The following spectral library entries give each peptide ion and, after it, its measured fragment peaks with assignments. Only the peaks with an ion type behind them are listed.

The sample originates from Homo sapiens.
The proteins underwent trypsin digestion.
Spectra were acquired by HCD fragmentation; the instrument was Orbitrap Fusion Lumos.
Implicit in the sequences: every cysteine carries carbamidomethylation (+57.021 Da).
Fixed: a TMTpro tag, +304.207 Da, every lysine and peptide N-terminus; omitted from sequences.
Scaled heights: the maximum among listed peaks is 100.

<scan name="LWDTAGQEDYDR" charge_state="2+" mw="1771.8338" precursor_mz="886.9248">
<peak_mz>136.08 158.09 175.12 273.12 290.15 305.21 390.30 418.30 436.18 453.21 551.21 568.24 576.38 604.38 697.28 719.40 820.45 863.49 877.92 882.36 891.49 948.51 953.39 1036.43 1054.44 1076.57 1169.47 1205.61 1320.64 1338.52 1355.55</peak_mz>
<abundance>4 5 51 6 4 15 22 47 4 63 4 17 4 9 5 35 13 3 9 14 12 9 11 3 100 7 22 6 17 3 54</abundance>
<ann>"Imm-Y" "y1-NH3" "y1" "y2-NH3" "y2" "intact tag" "a1" "b1" "y3-NH3" "y3" "y4-NH3" "y4" "a2" "b2" "y5" "b3" "b4" "a5" "p-H2O++" "y7" "b5" "b6" "y8" "y9-H2O" "y9" "b7" "y10" "b8" "b9" "y11-NH3" "y11"</ann>
</scan>
Match probability: 0.99

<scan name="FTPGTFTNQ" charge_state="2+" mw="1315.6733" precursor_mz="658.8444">
<peak_mz>120.08 147.08 216.10 221.13 231.11 238.12 244.09 249.12 256.13 261.12 305.21 345.14 362.17 403.20 424.29 452.28 525.34 535.32 553.33 707.40 764.36 780.46 790.44 808.45 927.53 937.51 955.52 1028.57 1038.56 1056.57 1170.61</peak_mz>
<abundance>47 27 8 8 5 11 23 9 8 24 6 9 5 3 7 40 8 11 100 30 3 12 35 56 12 7 20 3 7 8 3</abundance>
<ann>"Imm-F" "y1" "internal TN" "internal TF-CO" "internal TF-H2O" "internal TPG-H2O" "y2-NH3" "internal TF" "internal TPG" "y2" "intact tag" "y3-NH3" "y3" "internal PGTF" "a1" "b1" "a2" "b2-H2O" "b2" "b4" "y7" "a5" "b5-H2O" "b5" "a6" "b6-H2O" "b6" "a7" "b7-H2O" "b7" "b8"</ann>
</scan>
Match probability: 0.99